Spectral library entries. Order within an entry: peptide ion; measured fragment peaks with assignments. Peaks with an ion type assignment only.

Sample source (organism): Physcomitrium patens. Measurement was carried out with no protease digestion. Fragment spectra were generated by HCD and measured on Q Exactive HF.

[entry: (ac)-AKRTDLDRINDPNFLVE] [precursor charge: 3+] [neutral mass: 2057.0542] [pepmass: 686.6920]
mass|rel_int (%)|Ion
185.164|4|LV-CO internal
212.102|7|PN internal
213.159|3|LV internal
229.118|3|y2-H2O+
247.128|23|y2+
613.337|2|b10++
614.326|4|b5+
662.340|3|b11-NH3++
670.850|58|b11++
719.379|4|b12++
767.888|3|b13-NH3++
776.397|83|b13++
841.418|5|b14-NH3++
842.436|6|b7+
849.931|94|b14++
897.964|7|b15-NH3++
906.473|100|b15++
956.007|25|b16++
1340.689|2|b11+
Confidence: 98%

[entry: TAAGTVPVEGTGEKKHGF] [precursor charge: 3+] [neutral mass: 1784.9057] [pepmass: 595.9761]
mass|rel_int (%)|Ion
145.097|50|a2+
155.081|4|b2-H2O+
159.076|2|GT internal
169.134|4|VP-CO internal
173.092|50|b2+
173.129|2|TV-CO internal
187.071|2|EG internal
197.128|5|VP internal
201.124|2|TV internal
212.103|9|AGT-H2O internal
226.119|2|b3-H2O+
230.114|8|AGT internal
244.129|9|b3+
283.140|2|b4-H2O+
301.151|2|b4+
326.171|3|PVE internal
329.182|5|AGTV internal
355.198|1|GTVP internal
360.167|10|y3+
384.188|4|b5-H2O+
402.199|2|b5+
480.750|1|y9++
483.257|4|b6-H2O+
488.263|2|y4+
501.268|2|b6+
545.270|4|y10++
589.973|5|prec-H2O+++
616.356|3|y5+
634.326|8|y12-H2O++
643.331|100|y12++
684.357|2|y13-NH3++
692.865|16|y13++
734.386|3|y14-H2O++
743.388|6|y14++
762.895|5|y15-H2O++
771.900|29|y15++
798.410|11|y16-H2O++
802.421|5|y7+
807.418|60|y16++
842.937|3|y17++
843.438|4|y17++ iso1
903.468|3|y8+
960.490|10|y9+
1071.524|2|y10-H2O+
1089.530|7|y10+
1188.601|5|y11+
1267.640|2|y12-H2O+
1285.651|41|y12+
Confidence: 99%

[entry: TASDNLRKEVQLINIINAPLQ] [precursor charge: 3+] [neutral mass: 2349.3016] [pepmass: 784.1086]
mass|rel_int (%)|Ion
183.149|21|PL-CO internal
200.139|6|NL-CO internal
211.144|27|PL internal
228.134|14|NL internal
242.150|5|y2-H2O+
260.160|15|y2+
339.201|5|y3-H2O+
340.186|4|y3-NH3+
341.219|13|VQL internal
357.214|100|y3+
428.250|16|y4+
734.913|5|b13++
758.381|5|b7+
791.932|40|b14++
839.965|6|b15-NH3++
848.475|35|b15++
848.975|43|b15++ iso1
886.469|5|b8+
905.017|15|b16++
905.515|19|b16++ iso1
962.038|34|b17++
988.552|5|b18-H2O++
989.044|16|b18-NH3++
997.556|64|b18++
1037.569|5|b19-NH3++
1102.623|9|b20++
1242.645|8|b11+
1355.728|5|b12+
1468.815|9|b13+
Confidence: 99%